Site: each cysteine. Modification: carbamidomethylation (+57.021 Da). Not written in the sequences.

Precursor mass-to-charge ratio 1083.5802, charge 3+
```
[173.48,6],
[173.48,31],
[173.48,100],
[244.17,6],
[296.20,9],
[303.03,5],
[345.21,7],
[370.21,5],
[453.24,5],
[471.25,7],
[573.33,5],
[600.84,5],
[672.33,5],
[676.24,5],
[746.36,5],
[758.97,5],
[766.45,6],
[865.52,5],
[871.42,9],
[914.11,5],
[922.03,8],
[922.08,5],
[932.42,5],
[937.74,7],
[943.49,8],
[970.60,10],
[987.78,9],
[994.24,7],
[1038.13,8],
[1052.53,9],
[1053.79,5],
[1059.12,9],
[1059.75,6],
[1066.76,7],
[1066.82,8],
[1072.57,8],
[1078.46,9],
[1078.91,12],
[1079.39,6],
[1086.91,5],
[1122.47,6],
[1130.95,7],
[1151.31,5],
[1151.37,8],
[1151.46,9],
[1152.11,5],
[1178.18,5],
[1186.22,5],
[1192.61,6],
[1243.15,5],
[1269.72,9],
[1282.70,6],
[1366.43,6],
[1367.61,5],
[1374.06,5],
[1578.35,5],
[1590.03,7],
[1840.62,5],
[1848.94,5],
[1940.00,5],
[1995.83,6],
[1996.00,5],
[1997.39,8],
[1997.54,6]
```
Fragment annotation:
* 244.17 = y2 +PK
* 345.21 = y3 +T
* 1282.70 = y12
* 1192.61 = y22²⁺
* 370.21 = b4
* 471.25 = b5 +T
* 766.45 = b8 +PVV
* 865.52 = b9 +V
* 453.24 = b5-H2O
Sequences that fit:
- LANATPVVVPTTPEQGFLMSPQQLEAALTPK, uncertain, 60%
- other, uncertain, 40%
Observed mass: 3247.719 Da

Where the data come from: The sample was obtained from Chlamydomonas reinhardtii. Experimental condition: material: soluble secretome of mating gametes; extract: SDS-PAGE gel slice, tryptic digest. Enzyme: trypsin. The instrument was Orbitrap Fusion, and the fragmentation method was HCD.